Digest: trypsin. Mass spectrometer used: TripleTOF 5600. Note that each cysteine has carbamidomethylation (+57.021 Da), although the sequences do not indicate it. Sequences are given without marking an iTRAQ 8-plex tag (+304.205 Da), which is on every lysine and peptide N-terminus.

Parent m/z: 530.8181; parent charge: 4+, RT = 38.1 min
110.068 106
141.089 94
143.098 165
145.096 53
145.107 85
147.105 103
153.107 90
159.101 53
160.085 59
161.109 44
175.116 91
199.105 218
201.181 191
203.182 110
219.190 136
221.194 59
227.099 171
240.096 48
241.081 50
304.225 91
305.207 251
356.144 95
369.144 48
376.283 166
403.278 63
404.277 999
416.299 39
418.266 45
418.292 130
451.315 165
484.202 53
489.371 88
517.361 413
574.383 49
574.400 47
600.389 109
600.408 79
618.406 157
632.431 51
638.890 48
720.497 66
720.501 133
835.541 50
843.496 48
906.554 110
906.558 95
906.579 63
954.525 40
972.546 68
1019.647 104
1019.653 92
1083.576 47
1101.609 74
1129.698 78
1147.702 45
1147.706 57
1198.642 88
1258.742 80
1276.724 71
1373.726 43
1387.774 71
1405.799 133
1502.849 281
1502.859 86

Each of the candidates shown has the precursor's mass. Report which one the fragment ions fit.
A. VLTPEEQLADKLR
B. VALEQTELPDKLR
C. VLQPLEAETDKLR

VLTPEEQLADKLR, choice A. Totals of matched b and y ions: 14 for A, 5 for B and 6 for C.

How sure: 0.99
Annotation: y1 175.12 | y3 720.50 | y4 835.54 | y4^2 418.27 | y5 906.56 | y6 1019.65 | y7 1147.71 | y8^2 638.89 | y9 1405.80 | y10 1502.85 | b1 404.28 | b2 517.36 | b3 618.41 | b7 1101.61 | y7-18 1129.70 | y8-18 1258.74 | y9-18 1387.77 | b3-18 600.41 | a1 376.28 | a2 489.37 | internal PEE 356.14 | internal PEEQ 484.20